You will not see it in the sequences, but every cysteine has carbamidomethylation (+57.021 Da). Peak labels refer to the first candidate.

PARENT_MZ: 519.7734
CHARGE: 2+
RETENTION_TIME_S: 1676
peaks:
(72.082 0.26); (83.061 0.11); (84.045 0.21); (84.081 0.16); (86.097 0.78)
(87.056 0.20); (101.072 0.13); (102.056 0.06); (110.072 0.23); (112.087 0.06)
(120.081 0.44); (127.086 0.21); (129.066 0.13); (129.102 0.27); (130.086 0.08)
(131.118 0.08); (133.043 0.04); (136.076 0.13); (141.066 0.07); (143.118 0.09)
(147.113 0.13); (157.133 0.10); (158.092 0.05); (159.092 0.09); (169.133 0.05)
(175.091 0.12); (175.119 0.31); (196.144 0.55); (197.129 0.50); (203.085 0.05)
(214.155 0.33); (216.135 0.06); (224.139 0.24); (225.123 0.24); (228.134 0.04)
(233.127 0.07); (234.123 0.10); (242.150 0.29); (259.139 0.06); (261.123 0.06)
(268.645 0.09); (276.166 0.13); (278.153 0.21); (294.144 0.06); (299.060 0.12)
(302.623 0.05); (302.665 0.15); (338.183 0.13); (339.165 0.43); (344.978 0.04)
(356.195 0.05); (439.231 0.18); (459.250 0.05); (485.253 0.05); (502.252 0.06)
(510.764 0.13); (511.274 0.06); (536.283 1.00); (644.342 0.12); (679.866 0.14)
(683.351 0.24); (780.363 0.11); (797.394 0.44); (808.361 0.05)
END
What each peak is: [(175.119, "y1"), (276.166, "y2"), (439.231, "y3"), (536.283, "y4"), (268.645, "y4^2+"), (683.351, "y5"), (797.394, "y6"), (242.150, "b2"), (356.195, "b3"), (158.092, "y1-NH3"), (259.139, "y2-NH3"), (780.363, "y6-NH3"), (224.139, "b2-H2O"), (225.123, "b2-NH3"), (338.183, "b3-H2O"), (339.165, "b3-NH3"), (485.253, "b4-H2O"), (101.072, "a1"), (214.155, "a2"), (510.764, "parent-H2O^2+"), (228.134, "internal-LN"), (233.127, "internal-PY-CO"), (261.123, "internal-PY"), (84.045, "Q-NH3 immonium"), (86.097, "L/I immonium"), (87.056, "N immonium"), (112.087, "R-NH3 immonium"), (120.081, "F immonium"), (136.076, "Y immonium")]
Top candidate: QLNFPYTR [secure, 99%]
Molecular formula: C48H71N13O13
Share of listed intensity explained: 59%
From protein: Serine/threonine-protein phosphatase PGAM5, mitochondrial (A0A068Y3Q2)
Location: 120-127

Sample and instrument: organism=Echinococcus multilocularis. Conditions of this sample: material: metacestode vesicle tissue; method: nanoLC C18, Q Exactive, data-dependent label-free. Enzyme used for proteolysis: trypsin. Method used for fragmentation: HCD.